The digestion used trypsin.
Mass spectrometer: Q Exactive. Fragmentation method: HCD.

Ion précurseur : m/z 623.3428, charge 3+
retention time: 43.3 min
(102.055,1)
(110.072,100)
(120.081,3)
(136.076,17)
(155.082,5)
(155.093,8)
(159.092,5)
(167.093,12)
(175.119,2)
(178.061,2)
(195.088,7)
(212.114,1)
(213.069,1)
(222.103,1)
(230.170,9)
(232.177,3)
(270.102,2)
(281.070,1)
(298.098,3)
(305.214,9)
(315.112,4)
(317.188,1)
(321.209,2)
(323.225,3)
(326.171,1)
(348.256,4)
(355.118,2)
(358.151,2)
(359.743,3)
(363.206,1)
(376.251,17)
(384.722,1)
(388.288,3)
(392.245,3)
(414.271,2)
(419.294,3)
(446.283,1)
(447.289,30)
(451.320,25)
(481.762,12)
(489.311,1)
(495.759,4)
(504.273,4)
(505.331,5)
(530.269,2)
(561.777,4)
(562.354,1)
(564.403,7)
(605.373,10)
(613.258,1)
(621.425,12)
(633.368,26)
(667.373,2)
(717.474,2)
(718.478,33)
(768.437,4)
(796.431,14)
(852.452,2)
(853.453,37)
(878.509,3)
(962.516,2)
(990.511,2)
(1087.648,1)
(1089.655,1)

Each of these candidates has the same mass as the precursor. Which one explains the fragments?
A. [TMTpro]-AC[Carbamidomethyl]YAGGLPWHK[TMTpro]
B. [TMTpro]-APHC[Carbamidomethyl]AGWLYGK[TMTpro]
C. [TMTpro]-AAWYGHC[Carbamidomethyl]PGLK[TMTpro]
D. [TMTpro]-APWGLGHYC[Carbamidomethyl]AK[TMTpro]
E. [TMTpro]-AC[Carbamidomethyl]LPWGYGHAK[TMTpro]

Option C.

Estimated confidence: 0.99
Assignments:
110.072: Imm-H
853.453: b5
718.478: y4
447.289: b2
633.368: b3
451.320: y1
376.251: b1
136.076: Imm-Y
796.431: b4
621.425: y3
167.093: internal-GH-CO
605.373: a3
305.214: tag ion
195.088: internal-GH
564.403: y2
159.092: Imm-W
155.082: internal-PG
315.112: internal-C[Carbamidomethyl]PG
348.256: a1
768.437: a4
495.759: b6(2+)
298.098: internal-HC[Carbamidomethyl]
878.509: y5
359.743: y4(2+)
419.294: a2
355.118: internal-GHC[Carbamidomethyl]
358.151: internal-YGH
962.516: a6
270.102: internal-HC[Carbamidomethyl]-CO
990.511: b6